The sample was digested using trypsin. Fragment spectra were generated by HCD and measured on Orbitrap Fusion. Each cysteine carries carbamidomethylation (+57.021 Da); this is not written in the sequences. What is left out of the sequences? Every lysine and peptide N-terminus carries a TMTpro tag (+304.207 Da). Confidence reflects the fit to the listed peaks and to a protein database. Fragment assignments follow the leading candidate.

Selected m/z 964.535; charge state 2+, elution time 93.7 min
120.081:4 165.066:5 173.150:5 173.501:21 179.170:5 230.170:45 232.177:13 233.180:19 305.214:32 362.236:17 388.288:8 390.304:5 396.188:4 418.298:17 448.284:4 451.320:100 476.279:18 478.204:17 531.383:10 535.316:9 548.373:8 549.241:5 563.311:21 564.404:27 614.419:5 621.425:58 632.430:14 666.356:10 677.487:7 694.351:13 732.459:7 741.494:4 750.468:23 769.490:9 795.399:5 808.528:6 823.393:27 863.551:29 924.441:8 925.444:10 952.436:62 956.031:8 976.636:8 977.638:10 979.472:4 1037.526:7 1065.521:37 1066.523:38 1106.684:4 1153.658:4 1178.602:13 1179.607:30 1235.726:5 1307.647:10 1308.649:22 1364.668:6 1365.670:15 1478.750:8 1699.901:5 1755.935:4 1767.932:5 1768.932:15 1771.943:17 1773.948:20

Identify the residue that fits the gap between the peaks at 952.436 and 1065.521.
The distance between the peaks is 113.085, which fits the residue mass of leucine or isoleucine (L/I), 113.084.

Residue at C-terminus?
Lysine (K)

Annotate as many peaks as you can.
451.320	y1 +K
564.404	y2 +L
621.425	y3 +G
750.468	y4 +E
863.551	y5 +L
976.636	y6 +I
362.236	b1 +G
476.279	b2 +N
563.311	b3 +S
694.351	b4 +M
823.393	b5 +E
952.436	b6 +E
1065.521	b7 +I
1178.602	b8 +L
1307.647	b9 +E
1364.668	b10 +G
732.459	y4-H2O
448.284	a2
535.316	a3
666.356	a4
795.399	a5
924.441	a6
1037.526	a7
956.031	p-NH3²⁺
305.214	tag ion
1066.523	b7 isotope

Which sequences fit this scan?
GNSMEEILEGLK - 99%